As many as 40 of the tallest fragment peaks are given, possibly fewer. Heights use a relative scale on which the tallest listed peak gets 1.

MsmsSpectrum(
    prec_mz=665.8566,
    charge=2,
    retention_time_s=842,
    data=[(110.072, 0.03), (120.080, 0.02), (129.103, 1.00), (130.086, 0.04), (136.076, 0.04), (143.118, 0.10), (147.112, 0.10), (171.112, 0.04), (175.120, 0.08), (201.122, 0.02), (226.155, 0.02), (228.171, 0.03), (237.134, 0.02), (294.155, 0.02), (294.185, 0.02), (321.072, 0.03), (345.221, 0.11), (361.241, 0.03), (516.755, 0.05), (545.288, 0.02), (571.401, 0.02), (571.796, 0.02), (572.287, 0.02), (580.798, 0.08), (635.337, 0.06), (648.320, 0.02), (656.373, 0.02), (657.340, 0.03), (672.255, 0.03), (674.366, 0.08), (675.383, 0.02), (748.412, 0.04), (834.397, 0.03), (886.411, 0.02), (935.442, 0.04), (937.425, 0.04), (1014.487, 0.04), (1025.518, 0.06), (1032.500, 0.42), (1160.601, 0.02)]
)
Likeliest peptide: AVKPTC(cam)PTDTLK [almost certain]
Elemental formula: C57H99N15O19S; Monoisotopic mass: 1329.6962 Da; Cleavages seen: 7 of 11; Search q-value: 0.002; Precursor neutral mass: 1329.699 Da; Termini: one end was not made by the enzyme; Order not fixed by the main ion series: A1-V2, P7-D9, T10-L11
Ion assignments:
129.10	y(1)-H2O
130.09	y(1)-NH3
143.12	a(2)
147.11	y(1)
171.11	b(2)
361.24	y(3)
516.76	y(9)^2+
571.80	y(10)-H2O^2+
572.29	y(10)-NH3^2+
580.80	y(10)^2+
657.34	b(6)
674.37	y(6)
834.40	y(7)
935.44	y(8)
1014.49	y(9)-H2O
1032.50	y(9)
1160.60	y(10)

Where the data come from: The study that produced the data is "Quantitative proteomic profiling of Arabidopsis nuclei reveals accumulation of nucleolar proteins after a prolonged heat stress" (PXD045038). organism=Arabidopsis thaliana. Sample details: strain: Col-0; material: seedling nuclei; time: 15-day-old seedlings; medium: MS medium with 1% sucrose; extract: nuclear protein extract. Protease for the digest: trypsin. Spectra from Q Exactive Plus.